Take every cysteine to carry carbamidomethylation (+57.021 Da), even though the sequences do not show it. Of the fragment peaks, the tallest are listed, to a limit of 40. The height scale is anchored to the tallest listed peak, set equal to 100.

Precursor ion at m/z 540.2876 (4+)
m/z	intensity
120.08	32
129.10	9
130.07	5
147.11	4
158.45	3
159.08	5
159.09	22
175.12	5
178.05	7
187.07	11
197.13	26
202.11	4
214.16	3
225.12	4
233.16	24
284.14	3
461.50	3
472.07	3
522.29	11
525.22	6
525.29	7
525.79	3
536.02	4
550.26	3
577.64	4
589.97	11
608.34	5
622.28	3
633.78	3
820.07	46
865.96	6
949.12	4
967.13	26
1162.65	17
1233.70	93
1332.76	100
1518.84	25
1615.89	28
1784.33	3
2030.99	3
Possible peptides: {"QLGEDPWVAIAKRYPEGTK": "highly likely, 90%"}
Modifications: none | Molecular formula: C98H152N26O29 | Theoretical neutral mass: 2157.1219 Da | Precursor error: -0.3 ppm | Cleavages seen: 8 of 18 | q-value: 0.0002 | From protein: Small ribosomal subunit protein bS1 (rpsA, P0AG69) | Protein positions: 261-279 | Species: Escherichia coli | Precursor neutral mass: 2157.121 Da | Residues whose order the peaks leave open: Q1-E4, A11-T18
Interpreted peaks: 147.11 (y1) | 525.29 (y9 2+) | 1162.65 (y10) | 1233.70 (y11) | 1332.76 (y12) | 1518.84 (y13) | 1615.89 (y14) | 865.96 (y15 2+) | 577.64 (y15 3+) | 129.10 (y1-H2O) | 608.34 (y11-H2O 2+) | 225.12 (b2-NH3) | 525.22 (b5-H2O) | 622.28 (b6-H2O) | 214.16 (a2) | 536.02 (parent-NH3 4+) | 159.08 (internal-GT) | 187.07 (internal-GE) | 284.14 (internal-PW) | 159.09 (imm W)

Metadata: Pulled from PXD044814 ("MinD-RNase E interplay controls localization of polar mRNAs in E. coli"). The sample material stems from Escherichia coli. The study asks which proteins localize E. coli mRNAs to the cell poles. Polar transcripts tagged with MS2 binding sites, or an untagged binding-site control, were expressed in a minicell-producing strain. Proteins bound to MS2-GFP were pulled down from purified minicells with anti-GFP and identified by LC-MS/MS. Sample conditions: strain: chi1488 (minicell-producing); material: minicells (cell poles); extract: anti-GFP pull-down of MS2-GFP-bound RNA, on-bead tryptic digest. The enzyme used for digestion was trypsin. Acquired on Q Exactive Plus. Note that fragments of known charge are reported as if singly charged.